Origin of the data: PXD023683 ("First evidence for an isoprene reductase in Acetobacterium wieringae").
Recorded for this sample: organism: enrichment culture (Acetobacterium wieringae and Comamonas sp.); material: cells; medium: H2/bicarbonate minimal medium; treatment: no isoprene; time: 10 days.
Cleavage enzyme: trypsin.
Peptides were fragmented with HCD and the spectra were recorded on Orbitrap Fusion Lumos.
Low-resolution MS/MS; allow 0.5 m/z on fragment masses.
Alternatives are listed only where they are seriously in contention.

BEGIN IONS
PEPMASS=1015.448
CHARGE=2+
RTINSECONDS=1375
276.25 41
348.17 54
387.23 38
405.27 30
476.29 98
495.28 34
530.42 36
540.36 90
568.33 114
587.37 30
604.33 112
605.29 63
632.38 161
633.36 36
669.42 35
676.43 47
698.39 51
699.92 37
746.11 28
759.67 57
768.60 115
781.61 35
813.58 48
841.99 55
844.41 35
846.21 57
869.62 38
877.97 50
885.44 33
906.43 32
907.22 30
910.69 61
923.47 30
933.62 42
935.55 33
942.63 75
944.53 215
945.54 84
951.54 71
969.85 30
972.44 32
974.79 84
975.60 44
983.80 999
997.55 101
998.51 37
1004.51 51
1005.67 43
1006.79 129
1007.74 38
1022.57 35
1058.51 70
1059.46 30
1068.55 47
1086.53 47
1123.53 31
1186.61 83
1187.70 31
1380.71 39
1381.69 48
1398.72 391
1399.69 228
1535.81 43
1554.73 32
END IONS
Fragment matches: 276.25 is y2+, 405.27 is y3+, 476.29 is y4+, 605.29 is y5+, 676.43 is y6+, 944.53 is y9+, 1186.61 is y11+, 1398.72 is y13+, 699.92 is y13++, 1535.81 is y14+, 768.60 is y14++, 841.99 is y15++, 906.43 is y16++, 348.17 is b3+, 495.28 is b4+, 632.38 is b5+, 844.41 is b7+, 972.44 is b8+, 1086.53 is b9+, 1554.73 is b14+, 387.23 is y3-H2O+, 587.37 is y5-H2O+, 1380.71 is y13-H2O+, 1381.69 is y13-NH3+, 1068.55 is b9-H2O+, 604.33 is a5+, 1006.79 is precursor-H2O++, 633.36 is b5+ iso1, 945.54 is y9+ iso1, 1187.70 is y11+ iso1, 1399.69 is y13+ iso1
Proposed peptide: AM(ox)EFHPDKNPGNAEAEEK
ID confidence: secure
PTMs: oxidation on M2; Monoisotopic mass: 2028.8847 Da; Precursor neutral mass: 2028.881 Da; Order not fixed by the main ion series: A1-M2, P6-D7, P10-N12, E17-K18